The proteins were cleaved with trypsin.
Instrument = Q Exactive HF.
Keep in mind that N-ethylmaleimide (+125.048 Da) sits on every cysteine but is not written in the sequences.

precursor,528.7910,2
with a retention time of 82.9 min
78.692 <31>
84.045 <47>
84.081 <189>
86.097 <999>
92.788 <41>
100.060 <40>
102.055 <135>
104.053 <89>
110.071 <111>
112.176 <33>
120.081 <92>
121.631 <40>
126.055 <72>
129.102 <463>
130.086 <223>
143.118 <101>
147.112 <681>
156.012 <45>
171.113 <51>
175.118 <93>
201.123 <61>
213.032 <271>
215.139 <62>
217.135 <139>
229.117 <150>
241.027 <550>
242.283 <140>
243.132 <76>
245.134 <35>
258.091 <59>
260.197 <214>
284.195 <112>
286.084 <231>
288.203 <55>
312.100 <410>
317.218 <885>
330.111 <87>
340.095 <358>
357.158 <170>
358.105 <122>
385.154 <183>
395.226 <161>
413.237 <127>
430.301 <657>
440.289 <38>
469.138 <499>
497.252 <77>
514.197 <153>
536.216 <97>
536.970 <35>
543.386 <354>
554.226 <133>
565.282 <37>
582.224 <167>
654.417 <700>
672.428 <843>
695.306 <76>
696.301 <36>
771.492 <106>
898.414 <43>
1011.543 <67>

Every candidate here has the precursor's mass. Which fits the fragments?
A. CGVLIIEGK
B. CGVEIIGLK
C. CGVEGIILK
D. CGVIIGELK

CGVEIIGLK, option B. Matched b and y ions by option: 5 for A, 10 for B, 8 for C and 6 for D.

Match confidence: 0.99
Peaks accounted for:
86.097,imm. L/I
317.218,y3
672.428,y6
654.417,y6-H2O
147.112,y1
430.301,y4
129.102,y1-H2O
543.386,y5
286.084,b2
130.086,y1-NH3
260.197,y2
84.081,imm. K-NH3
385.154,b3
357.158,a3
514.197,b4
229.117,int(VE)
102.055,imm. E
413.237,int(EIIG)
284.195,int(IIG)
771.492,y7
143.118,int(IG-CO)
243.132,int(EI)
215.139,int(EI-CO)
201.123,int(VE-CO)
258.091,a2
171.113,int(IG)
84.045,imm. E-H2O